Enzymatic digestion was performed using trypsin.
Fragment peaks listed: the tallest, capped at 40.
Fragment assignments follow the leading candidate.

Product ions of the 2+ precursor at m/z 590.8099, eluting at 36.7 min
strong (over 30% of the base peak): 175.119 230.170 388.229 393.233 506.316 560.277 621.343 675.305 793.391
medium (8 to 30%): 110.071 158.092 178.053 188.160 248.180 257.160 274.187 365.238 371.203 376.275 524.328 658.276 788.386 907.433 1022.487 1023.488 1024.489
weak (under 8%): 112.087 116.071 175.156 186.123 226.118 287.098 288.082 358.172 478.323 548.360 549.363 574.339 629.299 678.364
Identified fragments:
| m/z | ion |
|---|---|
| 175.119 | y1 |
| 274.187 | y2 |
| 388.229 | y3 |
| 560.277 | y5 |
| 675.305 | y6 |
| 788.386 | y7 |
| 393.233 | b1 |
| 506.316 | b2 |
| 621.343 | b3 |
| 678.364 | b4 |
| 793.391 | b5 |
| 907.433 | b6 |
| 158.092 | y1-NH3 |
| 257.160 | y2-NH3 |
| 371.203 | y3-NH3 |
| 658.276 | y6-NH3 |
| 365.238 | a1 |
| 478.323 | a2 |
| 287.098 | internal GDN |
| 288.082 | internal N[Deamidated]GD |
| 112.087 | imm. R-NH3 |
| 230.170 | tag ion |
Possible sequences: {"[TMT6plex]-YLN[Deamidated]GDNVR": "high"}
PTMs: a TMT 6/10/11-plex tag on the N-terminus and deamidation on N3 | Matched intensity: 78% | Bonds covered: 7 of 7 | Residues the ladder does not order: none